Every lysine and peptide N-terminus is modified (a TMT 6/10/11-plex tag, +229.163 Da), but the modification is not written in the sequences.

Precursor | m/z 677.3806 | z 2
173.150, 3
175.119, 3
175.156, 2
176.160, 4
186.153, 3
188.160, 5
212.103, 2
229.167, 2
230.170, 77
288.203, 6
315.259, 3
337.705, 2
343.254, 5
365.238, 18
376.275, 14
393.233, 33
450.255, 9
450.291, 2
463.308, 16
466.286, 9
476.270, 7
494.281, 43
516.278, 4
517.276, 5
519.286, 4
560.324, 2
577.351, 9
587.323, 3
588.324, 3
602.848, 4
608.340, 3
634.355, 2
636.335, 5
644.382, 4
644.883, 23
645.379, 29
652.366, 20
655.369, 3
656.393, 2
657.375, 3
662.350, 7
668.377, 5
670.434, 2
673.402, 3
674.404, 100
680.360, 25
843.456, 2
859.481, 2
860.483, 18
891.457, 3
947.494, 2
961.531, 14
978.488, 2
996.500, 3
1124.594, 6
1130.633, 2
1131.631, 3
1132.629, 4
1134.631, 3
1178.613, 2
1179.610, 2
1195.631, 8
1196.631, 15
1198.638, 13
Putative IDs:
1. YTWPNSK | 99%
Mods: only the fixed ones
Elemental formula: C58[13C]8H98N12[15N]2O16
Monoisotopic mass: 1352.7494 Da
Matched intensity: 68%
Cleavages seen: 6 of 6
Protein's organism: Drosophila melanogaster
Order not fixed by the main ion series: none
Assignments:
| m/z | ion |
|---|---|
| 674.404 | y4 |
| 230.170 | tag ion |
| 494.281 | b2 |
| 393.233 | b1 |
| 680.360 | b3 |
| 652.366 | a3 |
| 860.483 | y5 |
| 365.238 | a1 |
| 463.308 | y2 |
| 961.531 | y6 |
| 376.275 | y1 |
| 466.286 | a2 |
| 577.351 | y3 |
| 476.270 | b2-H2O |
| 662.350 | b3-H2O |
| 668.377 | parent-H2O++ |
| 891.457 | b5 |
| 657.375 | y4-NH3 |
| 656.393 | y4-H2O |
| 843.456 | y5-NH3 |
| 337.705 | y4++ |
| 560.324 | y3-NH3 |
| 978.488 | b6 |
| 212.103 | int. PN |

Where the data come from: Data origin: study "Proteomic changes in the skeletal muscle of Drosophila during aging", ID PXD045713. Organism of origin: Drosophila melanogaster. Sample conditions: run type: fraction series; strain: w1118; material: thorax (skeletal muscle), male; mixed conditions: age 1 week and 8 weeks; fraction: 5. Enzyme used for proteolysis: trypsin. Instrument: Orbitrap Fusion, HCD.